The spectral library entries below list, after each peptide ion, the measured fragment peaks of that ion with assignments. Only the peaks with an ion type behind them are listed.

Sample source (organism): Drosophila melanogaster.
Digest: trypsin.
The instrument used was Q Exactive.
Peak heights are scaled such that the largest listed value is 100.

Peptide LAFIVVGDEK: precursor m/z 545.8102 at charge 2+
120.081	93	Imm-F
129.102	30	y1-H2O
130.086	6	y1-NH3
147.113	11	y1
157.134	37	a2
185.129	36	b2
233.165	28	FI-CO internal
258.145	18	y2-H2O
261.160	18	FI internal
276.155	17	y2
332.197	32	b3
431.265	4	AFIV internal
448.204	30	y4
646.341	100	y6
759.418	24	y7
906.484	9	y8
Conf.: 0.99

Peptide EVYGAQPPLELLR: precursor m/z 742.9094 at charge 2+
101.070	2	Imm-Q
102.055	2	a1
129.066	2	GA internal
136.076	14	Imm-Y
175.119	2	y1
200.104	2	AQ internal
201.123	11	a2
211.108	2	b2-H2O
221.092	5	YG internal
229.118	8	b2
257.126	2	GAQ internal
288.204	1	y2
292.129	5	YGA internal
374.170	6	b3-H2O
392.184	2	b3
401.285	2	y3
420.188	6	YGAQ internal
431.193	10	b4-H2O
449.204	1	b4
492.245	2	a5
502.230	3	b5-H2O
520.242	3	b5
530.329	2	y4
740.467	9	y6
820.496	2	y7-NH3
837.519	100	y7
947.562	3	y8-H2O
948.557	6	y8-NH3
965.579	13	y8
1036.617	7	y9
1093.636	14	y10
1256.701	6	y11
Conf.: 0.99